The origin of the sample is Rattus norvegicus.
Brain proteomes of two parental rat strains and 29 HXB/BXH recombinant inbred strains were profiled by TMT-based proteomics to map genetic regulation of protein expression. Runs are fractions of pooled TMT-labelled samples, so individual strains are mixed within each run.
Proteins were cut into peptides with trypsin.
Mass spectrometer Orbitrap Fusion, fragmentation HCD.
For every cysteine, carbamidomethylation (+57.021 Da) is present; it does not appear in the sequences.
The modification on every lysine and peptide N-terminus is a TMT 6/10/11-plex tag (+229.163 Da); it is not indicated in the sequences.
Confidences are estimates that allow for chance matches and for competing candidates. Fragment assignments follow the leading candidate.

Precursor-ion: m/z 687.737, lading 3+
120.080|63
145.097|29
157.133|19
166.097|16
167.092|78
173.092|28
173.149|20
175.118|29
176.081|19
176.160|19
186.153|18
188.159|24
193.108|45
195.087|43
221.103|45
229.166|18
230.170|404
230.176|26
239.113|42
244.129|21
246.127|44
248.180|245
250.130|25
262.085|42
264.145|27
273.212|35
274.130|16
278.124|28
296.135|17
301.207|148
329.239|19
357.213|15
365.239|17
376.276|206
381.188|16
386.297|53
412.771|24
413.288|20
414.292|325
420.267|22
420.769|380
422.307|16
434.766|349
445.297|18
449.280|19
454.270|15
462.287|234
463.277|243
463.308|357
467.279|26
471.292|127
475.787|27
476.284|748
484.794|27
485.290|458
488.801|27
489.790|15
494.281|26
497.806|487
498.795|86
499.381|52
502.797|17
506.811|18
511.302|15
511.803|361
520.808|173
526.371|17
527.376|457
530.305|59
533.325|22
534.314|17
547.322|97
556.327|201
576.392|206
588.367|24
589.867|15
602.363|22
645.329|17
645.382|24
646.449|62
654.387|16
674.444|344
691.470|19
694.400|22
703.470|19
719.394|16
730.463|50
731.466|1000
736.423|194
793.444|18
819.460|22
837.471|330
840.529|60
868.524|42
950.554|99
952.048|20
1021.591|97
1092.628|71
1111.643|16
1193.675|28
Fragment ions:
376.276 y1
463.308 y2
576.392 y3
736.423 y4
837.471 y5
950.554 y6
1021.591 y7
511.302 y7++
1092.628 y8
1193.675 y9
301.207 b1
414.292 b2
527.376 b3
674.444 b4
731.466 b5
868.524 b6
434.766 b6++
485.290 b7++
520.808 b8++
1111.643 b9
556.327 b9++
445.297 y2-H2O
719.394 y4-NH3
819.460 y5-H2O
476.284 b7-H2O++
511.803 b8-H2O++
547.322 b9-H2O++
654.387 b11-H2O++
273.212 a1
386.297 a2
499.381 a3
646.449 a4
703.470 a5
840.529 a6
145.097 internal TA-CO
167.092 internal GH-CO
173.092 internal TA
195.087 internal GH
221.103 internal HT-H2O
239.113 internal HT
244.129 internal TAA
262.085 internal TC
278.124 internal GHT-H2O
296.135 internal GHT
357.213 internal TAAI
381.188 internal HTAA
120.080 imm F
230.170 tag ion
Peptide call: ALLFGHTAAITCLSK (near certain, 99%)
Mods: only the fixed ones; Chemical formula: C88[13C]8H159N21[15N]2O24S; Monoisotopic mass: 2060.1858 Da; Bond coverage: 14 of 14; Protein: WD repeat-containing protein 7 (Wdr7, Q9ERH3); Protein's organism: Rattus norvegicus